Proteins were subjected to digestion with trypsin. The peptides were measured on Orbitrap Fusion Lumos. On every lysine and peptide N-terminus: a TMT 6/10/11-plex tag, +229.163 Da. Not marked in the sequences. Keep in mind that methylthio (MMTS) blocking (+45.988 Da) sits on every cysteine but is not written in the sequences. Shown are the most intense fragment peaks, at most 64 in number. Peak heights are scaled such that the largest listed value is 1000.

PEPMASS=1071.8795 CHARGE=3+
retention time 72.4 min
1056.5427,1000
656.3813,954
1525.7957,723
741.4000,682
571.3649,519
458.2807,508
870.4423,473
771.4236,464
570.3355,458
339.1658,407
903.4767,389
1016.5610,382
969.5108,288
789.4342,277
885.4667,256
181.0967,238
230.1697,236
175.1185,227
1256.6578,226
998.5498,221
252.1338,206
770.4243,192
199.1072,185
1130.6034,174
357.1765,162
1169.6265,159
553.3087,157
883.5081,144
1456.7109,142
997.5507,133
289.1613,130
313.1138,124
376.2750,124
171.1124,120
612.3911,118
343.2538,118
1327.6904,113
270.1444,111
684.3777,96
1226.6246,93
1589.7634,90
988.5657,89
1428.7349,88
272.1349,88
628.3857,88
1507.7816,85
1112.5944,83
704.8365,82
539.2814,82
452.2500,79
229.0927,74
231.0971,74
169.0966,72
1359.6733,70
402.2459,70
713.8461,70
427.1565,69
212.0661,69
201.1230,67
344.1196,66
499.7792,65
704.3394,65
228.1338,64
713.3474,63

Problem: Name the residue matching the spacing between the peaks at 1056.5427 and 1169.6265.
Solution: Gap of 113.0838 observed, consistent with residue mass 113.0841 for leucine or isoleucine (L/I).

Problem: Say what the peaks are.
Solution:
169.10 → int. PA
171.11 → int. PT-28
175.12 → y1
181.10 → int. PT-18
199.11 → int. PT
201.12 → int. SI
228.13 → int. NL
229.09 → int. NN
230.17 → whole tag
231.10 → int. TE
252.13 → int. PTA-18
270.14 → int. PTA
272.13 → y2-17
289.16 → y2
343.25 → b1
344.12 → int. NND
357.18 → int. PTAS
402.25 → y3
458.28 → b2
553.31 → y5-17
570.34 → y5
571.36 → b3
684.38 → y6
741.40 → y7
771.42 → b4-18
789.43 → b4
870.44 → y8
885.47 → b5-18
903.48 → b5
969.51 → y9
988.57 → a6
998.55 → b6-18
1016.56 → b6
1056.54 → y10
1112.59 → b7-18
1130.60 → b7
1169.63 → y11
1226.62 → b8-18
1256.66 → y12
1327.69 → y13
1359.67 → b9
1428.73 → y14
1507.78 → y15-18
1525.80 → y15
1589.76 → b11

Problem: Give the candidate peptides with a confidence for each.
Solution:
#1 LDLW(diox)NLNNDTEVPTASISVEGNPALNR, 90%